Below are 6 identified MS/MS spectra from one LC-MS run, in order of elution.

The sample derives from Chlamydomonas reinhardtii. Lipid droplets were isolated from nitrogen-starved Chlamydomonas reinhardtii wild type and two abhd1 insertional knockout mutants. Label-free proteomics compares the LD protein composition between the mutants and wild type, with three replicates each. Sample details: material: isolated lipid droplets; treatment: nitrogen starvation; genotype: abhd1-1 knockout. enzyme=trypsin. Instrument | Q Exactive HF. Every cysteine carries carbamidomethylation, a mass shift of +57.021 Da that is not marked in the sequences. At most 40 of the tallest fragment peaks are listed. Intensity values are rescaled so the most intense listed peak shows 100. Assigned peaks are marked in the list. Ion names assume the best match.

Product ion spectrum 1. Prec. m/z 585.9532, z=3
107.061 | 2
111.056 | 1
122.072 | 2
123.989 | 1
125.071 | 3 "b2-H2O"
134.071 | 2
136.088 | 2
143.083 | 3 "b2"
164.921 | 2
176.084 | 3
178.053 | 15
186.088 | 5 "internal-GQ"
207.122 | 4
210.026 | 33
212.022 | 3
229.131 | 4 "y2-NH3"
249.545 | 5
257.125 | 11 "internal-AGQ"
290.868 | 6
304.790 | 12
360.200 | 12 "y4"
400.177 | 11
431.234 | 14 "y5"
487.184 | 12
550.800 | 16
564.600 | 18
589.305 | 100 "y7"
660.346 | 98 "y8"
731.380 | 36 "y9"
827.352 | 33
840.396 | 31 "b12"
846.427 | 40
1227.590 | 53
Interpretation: AAGQAAAGGAGGAGGAAGTAGGAR (prob. 90%)

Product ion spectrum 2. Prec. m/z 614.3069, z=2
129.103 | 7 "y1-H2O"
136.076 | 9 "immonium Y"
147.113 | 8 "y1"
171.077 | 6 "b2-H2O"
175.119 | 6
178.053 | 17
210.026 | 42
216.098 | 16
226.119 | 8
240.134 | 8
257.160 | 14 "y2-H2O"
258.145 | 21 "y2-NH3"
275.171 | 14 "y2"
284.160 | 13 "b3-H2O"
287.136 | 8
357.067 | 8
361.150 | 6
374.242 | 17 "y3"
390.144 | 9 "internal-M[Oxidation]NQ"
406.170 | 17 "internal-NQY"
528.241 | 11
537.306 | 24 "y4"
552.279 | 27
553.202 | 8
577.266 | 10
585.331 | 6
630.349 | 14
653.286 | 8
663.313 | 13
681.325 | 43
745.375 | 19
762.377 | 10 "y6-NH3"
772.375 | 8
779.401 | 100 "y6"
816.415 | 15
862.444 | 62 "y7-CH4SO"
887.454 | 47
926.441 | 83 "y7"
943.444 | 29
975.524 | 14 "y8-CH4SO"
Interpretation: TSLM[Oxidation]NQYVQK (prob. 99%)

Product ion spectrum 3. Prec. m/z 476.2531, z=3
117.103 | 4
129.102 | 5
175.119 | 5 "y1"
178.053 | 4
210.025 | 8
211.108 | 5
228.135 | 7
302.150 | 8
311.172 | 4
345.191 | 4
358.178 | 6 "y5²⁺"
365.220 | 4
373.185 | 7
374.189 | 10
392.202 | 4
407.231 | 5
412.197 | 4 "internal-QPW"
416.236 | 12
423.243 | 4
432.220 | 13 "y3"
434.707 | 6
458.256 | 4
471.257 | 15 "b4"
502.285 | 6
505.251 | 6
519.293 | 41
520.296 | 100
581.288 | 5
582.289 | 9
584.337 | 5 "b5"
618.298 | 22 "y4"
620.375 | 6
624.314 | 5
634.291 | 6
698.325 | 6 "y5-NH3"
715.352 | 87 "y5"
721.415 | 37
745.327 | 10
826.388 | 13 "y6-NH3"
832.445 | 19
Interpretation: LKNDIQPWQER (prob. 98%)

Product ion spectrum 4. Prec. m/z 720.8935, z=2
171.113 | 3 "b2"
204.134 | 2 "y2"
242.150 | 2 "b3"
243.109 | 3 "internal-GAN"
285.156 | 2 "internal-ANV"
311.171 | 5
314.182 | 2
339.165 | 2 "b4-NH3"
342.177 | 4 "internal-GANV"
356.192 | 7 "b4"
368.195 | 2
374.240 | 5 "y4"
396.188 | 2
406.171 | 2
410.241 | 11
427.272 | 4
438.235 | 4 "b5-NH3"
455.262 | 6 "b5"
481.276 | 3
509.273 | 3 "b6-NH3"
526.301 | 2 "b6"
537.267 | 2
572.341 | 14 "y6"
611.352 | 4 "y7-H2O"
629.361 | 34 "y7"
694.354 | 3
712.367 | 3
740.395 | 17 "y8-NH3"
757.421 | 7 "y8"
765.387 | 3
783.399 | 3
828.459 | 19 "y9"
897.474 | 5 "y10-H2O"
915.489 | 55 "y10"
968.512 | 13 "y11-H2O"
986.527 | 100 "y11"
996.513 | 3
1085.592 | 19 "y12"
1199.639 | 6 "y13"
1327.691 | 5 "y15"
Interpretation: LGANVASAQGPTGLGK (prob. 99%)

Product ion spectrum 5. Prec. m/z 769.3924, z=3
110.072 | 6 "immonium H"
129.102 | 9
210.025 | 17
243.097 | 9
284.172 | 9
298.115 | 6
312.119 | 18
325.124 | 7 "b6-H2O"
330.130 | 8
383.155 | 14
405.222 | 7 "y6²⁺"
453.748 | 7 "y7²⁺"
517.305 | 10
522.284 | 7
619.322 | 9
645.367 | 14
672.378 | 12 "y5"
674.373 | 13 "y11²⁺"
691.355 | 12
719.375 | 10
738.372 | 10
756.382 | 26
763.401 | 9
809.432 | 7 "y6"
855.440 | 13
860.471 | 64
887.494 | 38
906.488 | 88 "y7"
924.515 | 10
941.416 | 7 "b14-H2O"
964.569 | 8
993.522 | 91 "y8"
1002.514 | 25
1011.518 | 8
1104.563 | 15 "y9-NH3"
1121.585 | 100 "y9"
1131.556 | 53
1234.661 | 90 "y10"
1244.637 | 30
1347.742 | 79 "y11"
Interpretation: GGGGGGGGGASTSVLLQSPHQQLQR (prob. 90%)

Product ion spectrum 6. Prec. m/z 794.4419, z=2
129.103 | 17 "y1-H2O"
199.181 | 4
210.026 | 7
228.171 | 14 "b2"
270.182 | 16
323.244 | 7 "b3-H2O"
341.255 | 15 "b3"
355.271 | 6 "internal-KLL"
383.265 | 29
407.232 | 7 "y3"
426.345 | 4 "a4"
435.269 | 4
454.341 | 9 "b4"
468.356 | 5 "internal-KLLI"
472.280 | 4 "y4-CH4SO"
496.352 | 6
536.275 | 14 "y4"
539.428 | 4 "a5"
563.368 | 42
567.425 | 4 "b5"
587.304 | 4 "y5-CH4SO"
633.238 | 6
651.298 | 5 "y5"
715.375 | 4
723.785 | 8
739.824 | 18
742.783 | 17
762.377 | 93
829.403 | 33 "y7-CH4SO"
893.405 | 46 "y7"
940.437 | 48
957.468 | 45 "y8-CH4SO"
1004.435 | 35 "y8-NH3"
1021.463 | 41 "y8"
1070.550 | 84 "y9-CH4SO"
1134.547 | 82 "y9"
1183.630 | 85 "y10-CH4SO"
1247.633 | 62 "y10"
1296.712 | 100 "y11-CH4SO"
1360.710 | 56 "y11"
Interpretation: VKLLIQNQDEM[Oxidation]IK (prob. 99%)